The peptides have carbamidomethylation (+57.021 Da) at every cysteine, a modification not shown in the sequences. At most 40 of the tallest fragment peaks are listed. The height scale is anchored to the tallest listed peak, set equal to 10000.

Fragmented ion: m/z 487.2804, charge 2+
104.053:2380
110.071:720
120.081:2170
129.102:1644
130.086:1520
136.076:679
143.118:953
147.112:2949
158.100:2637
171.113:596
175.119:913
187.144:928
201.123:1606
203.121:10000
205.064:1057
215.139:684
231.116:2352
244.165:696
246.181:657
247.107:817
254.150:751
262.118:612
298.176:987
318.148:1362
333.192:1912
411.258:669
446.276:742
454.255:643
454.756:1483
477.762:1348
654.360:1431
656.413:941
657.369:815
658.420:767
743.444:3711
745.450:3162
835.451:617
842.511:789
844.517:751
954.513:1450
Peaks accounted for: 104.053 = M immonium; 129.102 = y1-H2O; 130.086 = y1-NH3; 147.112 = y1; 203.121 = a2; 231.116 = b2; 298.176 = int(SPL); 318.148 = b3; 333.192 = y2; 411.258 = int(SPLL); 446.276 = y3; 656.413 = y5; 743.444 = y6; 842.511 = y7
Proposed peptides: {"MVSPLLWK": 0.99}
Mass error: -0.4 ppm | Bonds covered: 6 of 7 | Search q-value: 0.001 | Source protein: DNA topoisomerase 1 (topA, P06612) | Position in protein: 178-185 | Organism: Escherichia coli | Specificity: one end was not made by the enzyme | Residues whose order the peaks leave open: P4-L5

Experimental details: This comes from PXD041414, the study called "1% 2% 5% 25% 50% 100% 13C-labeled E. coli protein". Derived from Escherichia coli. Escherichia coli was grown in M9 medium with glucose at several 13C atom abundances (natural abundance up to 99%) to provide partially labelled proteomes for developing and testing Aerith, a software tool that simulates and visualises isotopic envelopes of labelled peptides and metabolites. A few 50% runs were re-acquired with different precursor isolation windows. Recorded for this sample: material: cells; medium: M9 minimal medium with glucose; extract: TCA-acetone protein extract, FASP tryptic digest; treatment: 13C-glucose labelling; dose: 5% 13C atom abundance. Peptides were generated by digestion with trypsin. How were the spectra acquired? On Orbitrap Fusion, using HCD.